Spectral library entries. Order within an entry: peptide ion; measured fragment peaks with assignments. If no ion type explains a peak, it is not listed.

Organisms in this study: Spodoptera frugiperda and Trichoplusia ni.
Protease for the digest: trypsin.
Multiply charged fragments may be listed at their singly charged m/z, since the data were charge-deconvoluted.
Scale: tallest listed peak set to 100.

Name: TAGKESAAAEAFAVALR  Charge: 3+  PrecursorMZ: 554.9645
#1 (120.0807,38) "immonium F"
#2 (173.0923,12) "b2"
#3 (175.1190,16) "y1"
#4 (219.1115,10) "internal-AF"
#5 (458.3095,35) "y4"
#6 (458.7253,32) "b10++"
#7 (529.3478,78) "y5"
#8 (676.4171,100) "y6"
#9 (716.3521,18) "b8"
#10 (747.4512,34) "y7"
#11 (787.3848,19) "b9"
Conf.: near certain

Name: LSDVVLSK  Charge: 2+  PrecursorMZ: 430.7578
#1 (129.1026,6) "y1-H2O"
#2 (147.1134,8) "y1"
#3 (173.1289,29) "a2"
#4 (201.1232,16) "b2"
#5 (216.1345,5) "y2-H2O"
#6 (234.1450,27) "y2"
#7 (298.1407,4) "b3-H2O"
#8 (302.1349,28) "internal-SDV"
#9 (314.1711,19) "internal-DVV"
#10 (316.1522,6) "b3"
#11 (347.2291,37) "y3"
#12 (401.2033,25) "internal-SDVV"
#13 (415.2187,4) "b4"
#14 (446.2976,21) "y4"
#15 (486.2930,5) "a5"
#16 (514.2885,9) "b5"
#17 (545.3674,16) "y5"
#18 (660.3934,46) "y6"
#19 (729.4179,8) "y7-H2O"
#20 (747.4260,100) "y7"
Conf.: near certain

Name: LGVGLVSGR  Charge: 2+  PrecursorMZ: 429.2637
#1 (129.1026,3) "internal-GV-CO"
#2 (143.1182,4) "a2"
#3 (157.0972,2) "internal-GV"
#4 (158.0925,2) "y1-NH3"
#5 (171.1131,12) "b2"
#6 (175.1193,3) "y1"
#7 (214.1187,2) "internal-GVG"
#8 (215.1144,1) "y2-NH3"
#9 (232.1408,2) "y2"
#10 (270.1816,5) "b3"
#11 (299.2085,4) "a4"
#12 (302.1461,5) "y3-NH3"
#13 (319.1729,14) "y3"
#14 (327.2032,5) "b4"
#15 (357.2126,1) "internal-GLVS"
#16 (401.2154,2) "y4-NH3"
#17 (418.2413,29) "y4"
#18 (531.3256,15) "y5"
#19 (570.3378,1) "y6-H2O"
#20 (571.3223,2) "y6-NH3"
#21 (588.3470,100) "y6"
#22 (687.4161,17) "y7"
#23 (726.4267,4) "y8-H2O"
#24 (727.4155,2) "y8-NH3"
#25 (744.4375,58) "y8"
Conf.: near certain